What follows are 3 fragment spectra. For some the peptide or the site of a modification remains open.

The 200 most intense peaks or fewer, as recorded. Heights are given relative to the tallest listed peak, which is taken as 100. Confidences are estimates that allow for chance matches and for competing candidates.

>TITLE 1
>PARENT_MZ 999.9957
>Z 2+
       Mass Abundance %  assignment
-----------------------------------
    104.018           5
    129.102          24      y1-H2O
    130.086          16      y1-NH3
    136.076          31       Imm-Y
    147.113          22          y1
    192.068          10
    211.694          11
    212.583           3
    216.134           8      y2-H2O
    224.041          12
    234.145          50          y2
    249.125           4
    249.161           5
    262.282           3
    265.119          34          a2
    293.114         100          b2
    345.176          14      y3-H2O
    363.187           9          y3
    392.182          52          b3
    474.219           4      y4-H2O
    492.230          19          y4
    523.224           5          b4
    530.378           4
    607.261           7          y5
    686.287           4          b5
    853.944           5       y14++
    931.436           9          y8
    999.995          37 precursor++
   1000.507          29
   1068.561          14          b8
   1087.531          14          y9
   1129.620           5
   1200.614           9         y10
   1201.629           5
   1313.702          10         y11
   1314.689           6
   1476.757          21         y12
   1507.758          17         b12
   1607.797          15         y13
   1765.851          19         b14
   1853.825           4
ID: YEVMYIIRPNIDEESK (99%)

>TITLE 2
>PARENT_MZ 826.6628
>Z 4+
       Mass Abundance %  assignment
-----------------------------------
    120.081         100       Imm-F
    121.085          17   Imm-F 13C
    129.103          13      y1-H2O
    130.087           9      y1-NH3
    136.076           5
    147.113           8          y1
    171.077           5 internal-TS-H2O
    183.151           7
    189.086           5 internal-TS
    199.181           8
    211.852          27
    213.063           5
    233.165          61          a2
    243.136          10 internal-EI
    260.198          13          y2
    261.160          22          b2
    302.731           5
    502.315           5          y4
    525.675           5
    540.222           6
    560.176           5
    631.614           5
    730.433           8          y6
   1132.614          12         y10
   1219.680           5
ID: LFTSESVTEGHPDKIC[+71.0371]DQISDSILDEILK (60%)

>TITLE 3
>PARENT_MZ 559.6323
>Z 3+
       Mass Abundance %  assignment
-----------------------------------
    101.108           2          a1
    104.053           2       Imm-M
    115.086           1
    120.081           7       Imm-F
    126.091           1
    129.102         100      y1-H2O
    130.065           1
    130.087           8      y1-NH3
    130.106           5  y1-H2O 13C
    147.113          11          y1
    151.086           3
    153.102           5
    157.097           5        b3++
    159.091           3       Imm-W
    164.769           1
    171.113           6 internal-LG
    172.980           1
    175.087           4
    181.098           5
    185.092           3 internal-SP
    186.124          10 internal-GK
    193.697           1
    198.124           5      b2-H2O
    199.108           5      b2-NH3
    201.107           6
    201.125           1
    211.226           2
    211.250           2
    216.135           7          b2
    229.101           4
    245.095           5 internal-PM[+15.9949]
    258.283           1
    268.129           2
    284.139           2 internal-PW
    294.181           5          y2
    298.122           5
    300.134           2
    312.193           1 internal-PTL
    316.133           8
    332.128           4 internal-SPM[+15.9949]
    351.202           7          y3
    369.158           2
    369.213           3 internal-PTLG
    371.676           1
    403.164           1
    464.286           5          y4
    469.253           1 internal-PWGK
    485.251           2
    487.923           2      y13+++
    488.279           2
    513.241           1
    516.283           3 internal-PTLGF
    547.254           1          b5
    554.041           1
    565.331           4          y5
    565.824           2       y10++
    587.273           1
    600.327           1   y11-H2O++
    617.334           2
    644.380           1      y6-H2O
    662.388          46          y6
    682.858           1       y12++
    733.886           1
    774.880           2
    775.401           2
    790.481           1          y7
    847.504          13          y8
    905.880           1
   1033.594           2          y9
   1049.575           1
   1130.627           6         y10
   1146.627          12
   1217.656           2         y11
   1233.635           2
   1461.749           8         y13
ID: KSPM[+15.9949]SPWGKPTLGFK (90%); else KSPMSPW[+15.9949]GKPTLGFK (5%)
The doubt is over which residue is modified.

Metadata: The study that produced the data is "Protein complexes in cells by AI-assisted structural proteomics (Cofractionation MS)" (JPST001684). The sample material stems from Bacillus subtilis subsp. subtilis str. 168. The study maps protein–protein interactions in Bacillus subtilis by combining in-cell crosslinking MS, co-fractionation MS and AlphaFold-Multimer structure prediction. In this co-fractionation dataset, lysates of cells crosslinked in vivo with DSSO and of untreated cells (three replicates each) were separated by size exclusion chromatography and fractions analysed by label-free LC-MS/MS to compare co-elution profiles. Proteolysis was carried out with trypsin. The instrument was Q Exactive.